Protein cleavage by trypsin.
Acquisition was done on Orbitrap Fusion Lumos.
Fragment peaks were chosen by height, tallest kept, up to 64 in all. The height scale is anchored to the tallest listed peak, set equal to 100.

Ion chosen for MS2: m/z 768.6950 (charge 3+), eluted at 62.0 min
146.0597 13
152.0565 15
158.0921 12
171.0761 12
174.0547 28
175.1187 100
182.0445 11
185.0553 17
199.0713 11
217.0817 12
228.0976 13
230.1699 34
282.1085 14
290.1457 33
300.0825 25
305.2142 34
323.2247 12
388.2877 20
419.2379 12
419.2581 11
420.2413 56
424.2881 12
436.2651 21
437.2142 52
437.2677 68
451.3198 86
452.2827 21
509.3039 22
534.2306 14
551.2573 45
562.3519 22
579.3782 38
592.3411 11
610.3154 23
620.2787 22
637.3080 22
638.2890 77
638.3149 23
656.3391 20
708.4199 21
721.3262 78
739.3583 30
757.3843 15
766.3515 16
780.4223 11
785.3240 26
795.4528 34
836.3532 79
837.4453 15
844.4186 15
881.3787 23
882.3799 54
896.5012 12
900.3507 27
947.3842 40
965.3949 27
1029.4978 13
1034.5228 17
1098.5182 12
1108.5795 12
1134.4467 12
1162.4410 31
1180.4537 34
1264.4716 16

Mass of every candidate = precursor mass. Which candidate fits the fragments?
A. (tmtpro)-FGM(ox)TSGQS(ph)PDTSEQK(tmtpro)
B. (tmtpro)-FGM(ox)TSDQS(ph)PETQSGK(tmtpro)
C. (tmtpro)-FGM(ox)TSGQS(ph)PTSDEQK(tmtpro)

Chosen: A ((tmtpro)-FGM(ox)TSGQS(ph)PDTSEQK(tmtpro)). Matched ions (b and y): 13 for A, 6 for B and 11 for C.

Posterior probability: 0.99
Ions assigned: 451.3198 y1; 579.3782 y2; 708.4199 y3; 795.4528 y4; 896.5012 y5; 1108.5795 y7; 638.2890 y8^2; 452.2827 b1; 509.3039 b2; 656.3391 b3; 757.3843 b4; 844.4186 b5; 1029.4978 b7; 562.3519 y2-NH3; 592.3411 b3-CH4SO; 780.4223 b5-CH4SO; 837.4453 b6-CH4SO; 1098.5182 b8-H3PO4; 424.2881 a1; 305.2142 cleaved tag